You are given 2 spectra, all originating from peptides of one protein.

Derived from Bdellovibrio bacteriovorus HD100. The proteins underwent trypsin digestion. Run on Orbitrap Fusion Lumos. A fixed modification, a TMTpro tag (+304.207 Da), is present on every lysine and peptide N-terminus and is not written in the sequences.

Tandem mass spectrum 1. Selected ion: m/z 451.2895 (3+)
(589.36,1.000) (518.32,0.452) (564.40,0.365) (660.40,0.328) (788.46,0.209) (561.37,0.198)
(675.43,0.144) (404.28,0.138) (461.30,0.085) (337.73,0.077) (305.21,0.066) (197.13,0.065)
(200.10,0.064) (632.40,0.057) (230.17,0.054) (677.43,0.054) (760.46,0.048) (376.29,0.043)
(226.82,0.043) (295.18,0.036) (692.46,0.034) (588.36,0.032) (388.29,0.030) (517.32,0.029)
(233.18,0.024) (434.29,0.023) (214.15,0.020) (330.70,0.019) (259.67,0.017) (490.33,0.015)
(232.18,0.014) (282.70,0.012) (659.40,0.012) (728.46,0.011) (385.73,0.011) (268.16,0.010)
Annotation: 200.10: AQ internal, 282.70: y2++, 305.21: tag ion, 376.29: a1, 404.28: b1, 434.29: y1-NH3, 461.30: b2, 490.33: a3, 518.32: b3, 561.37: a4, 564.40: y2, 589.36: b4, 632.40: a5, 660.40: b5, 675.43: y3-NH3, 692.46: y3, 760.46: a6, 788.46: b6
Best candidate: VGGAAQIK
Confidence in the match: 99%
Other candidates: nothing close

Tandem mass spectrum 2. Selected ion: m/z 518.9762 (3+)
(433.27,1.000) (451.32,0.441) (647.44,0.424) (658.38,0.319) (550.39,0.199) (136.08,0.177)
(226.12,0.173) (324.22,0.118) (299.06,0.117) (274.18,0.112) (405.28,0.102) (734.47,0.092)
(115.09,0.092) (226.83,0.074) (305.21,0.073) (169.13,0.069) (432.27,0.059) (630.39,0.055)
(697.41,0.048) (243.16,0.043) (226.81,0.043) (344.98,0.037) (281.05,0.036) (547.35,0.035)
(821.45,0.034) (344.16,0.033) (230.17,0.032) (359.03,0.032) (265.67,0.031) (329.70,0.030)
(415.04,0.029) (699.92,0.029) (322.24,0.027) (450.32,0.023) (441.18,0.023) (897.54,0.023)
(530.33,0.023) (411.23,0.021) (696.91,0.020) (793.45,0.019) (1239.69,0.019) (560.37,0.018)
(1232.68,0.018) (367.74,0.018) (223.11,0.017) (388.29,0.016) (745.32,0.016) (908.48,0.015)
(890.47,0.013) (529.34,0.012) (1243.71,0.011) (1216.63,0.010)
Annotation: 136.08: imm. Y, 226.12: PQ internal, 305.21: tag ion, 324.22: y3++, 367.74: y4++, 405.28: a1, 433.27: b1, 451.32: y1, 530.33: b2, 550.39: y2, 630.39: a3, 647.44: y3, 658.38: b3, 734.47: y4, 793.45: a4, 821.45: b4, 890.47: b5-H2O, 897.54: y5, 908.48: b5
Best candidate: QPQYSPVK
Confidence in the match: 99%
Other candidates: nothing close

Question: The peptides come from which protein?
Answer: ATP synthase subunit alpha (atpA, Q6MGM5).

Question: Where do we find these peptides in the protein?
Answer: VGGAAQIK (368-375), QPQYSPVK (424-431).

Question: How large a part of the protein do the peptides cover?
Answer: 16 out of 507 residues (3%).